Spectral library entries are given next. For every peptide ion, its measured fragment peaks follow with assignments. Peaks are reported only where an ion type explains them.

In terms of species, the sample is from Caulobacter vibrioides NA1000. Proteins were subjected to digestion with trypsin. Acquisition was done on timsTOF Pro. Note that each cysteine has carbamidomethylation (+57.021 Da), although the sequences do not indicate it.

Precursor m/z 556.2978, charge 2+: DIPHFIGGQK
- 883.48 / 100 <y8>
- 1111.59 / 36 <precursor>
- 786.42 / 34 <y7>
- 649.37 / 26 <y6>
- 502.30 / 10 <y5>
- 389.21 / 9 <y4>
- 235.12 / 5 <int PH>
- 433.73 / 4 <y8-NH3^2>
- 382.19 / 3 <int PHF>
- 552.29 / 3 <int PHFIG>
- 385.20 / 3 <y7-NH3^2>
- 610.29 / 3 <b5>
- 723.38 / 3 <b6>
- 495.27 / 2 <int IPHF>
- 201.12 / 2 <a2>
- 207.12 / 2 <int PH-CO>
- 632.34 / 2 <y6-NH3>
- 332.19 / 1 <y3>
- 498.79 / 1 <y9^2>
- 609.32 / 1 <int PHFIGG>
Confidence: very high

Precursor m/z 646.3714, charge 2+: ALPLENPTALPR
- 1107.62 / 100 <y10>
- 654.39 / 22 <y6>
- 897.48 / 15 <y8>
- 768.43 / 14 <y7>
- 454.23 / 7 <int PLEN>
- 340.19 / 6 <int PLE>
- 1010.57 / 4 <y9>
- 557.34 / 3 <y5>
- 385.26 / 2 <y3>
- 907.48 / 2 <b9>
- 1220.71 / 2 <y11>
- 272.17 / 2 <y2>
- 1090.60 / 2 <y10-NH3>
- 456.29 / 2 <y4>
- 836.44 / 1 <b8>
- 610.85 / 1 <y11^2>
Confidence: very high